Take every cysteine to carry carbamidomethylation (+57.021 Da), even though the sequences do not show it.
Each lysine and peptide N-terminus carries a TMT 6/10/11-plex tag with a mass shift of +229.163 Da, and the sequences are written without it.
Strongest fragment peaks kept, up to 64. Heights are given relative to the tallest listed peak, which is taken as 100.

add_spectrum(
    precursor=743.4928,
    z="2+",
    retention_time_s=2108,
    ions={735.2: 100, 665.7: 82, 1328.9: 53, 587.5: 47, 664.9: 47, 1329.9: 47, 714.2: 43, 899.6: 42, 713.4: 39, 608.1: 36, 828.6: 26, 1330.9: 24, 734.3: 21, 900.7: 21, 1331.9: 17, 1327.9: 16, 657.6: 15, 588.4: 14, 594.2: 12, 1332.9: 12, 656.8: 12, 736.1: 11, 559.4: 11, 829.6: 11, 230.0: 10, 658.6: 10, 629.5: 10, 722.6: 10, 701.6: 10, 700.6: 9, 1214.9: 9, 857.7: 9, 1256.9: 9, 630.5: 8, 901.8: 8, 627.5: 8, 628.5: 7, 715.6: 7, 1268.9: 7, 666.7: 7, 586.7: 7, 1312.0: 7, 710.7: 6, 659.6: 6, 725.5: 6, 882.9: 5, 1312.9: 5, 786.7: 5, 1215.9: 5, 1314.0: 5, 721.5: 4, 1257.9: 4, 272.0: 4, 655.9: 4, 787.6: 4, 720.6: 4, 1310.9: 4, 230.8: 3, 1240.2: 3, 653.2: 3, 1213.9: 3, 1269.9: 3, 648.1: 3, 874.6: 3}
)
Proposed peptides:
* KAGAAKPR (98%)
Modifications: only the fixed ones; Molecular formula: C58[13C]12H123N16[15N]3O15; Calculated mass: 1484.9760 Da; Precursor mass error: -3.3 ppm; Explained intensity: 28%; Backbone bonds with an ion: 7 of 7; Source protein: Histone H1.3 (H1-3, P16402); Position in protein: 123-130; Taxon: Homo sapiens; Precursor neutral mass: 1484.971 Da
Peak annotations: [(559.4, "a1"), (587.5, "b1"), (588.4, "b1 M+1"), (608.1, "b6(2+)"), (629.5, "y3"), (656.8, "b7(2+)"), (700.6, "y4"), (715.6, "b3"), (786.7, "b4"), (828.6, "y6"), (829.6, "y6 M+1"), (857.7, "b5"), (899.6, "y7"), (900.7, "y7 M+1"), (1214.9, "b6"), (1215.9, "b6 M+1"), (1312.0, "b7"), (1312.9, "b7 M+1")]

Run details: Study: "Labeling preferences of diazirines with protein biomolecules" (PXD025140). This sample is of Homo sapiens origin. Sample details: strain: SK-N-SH; material: cells; extract: streptavidin enrichment of probe-labelled proteins, tryptic peptides; fraction: fraction 4. The proteins had been digested by trypsin. Acquisition details: instrument Orbitrap Fusion, fragmentation CID. Fragment masses are of low resolution, good to about 0.5 m/z.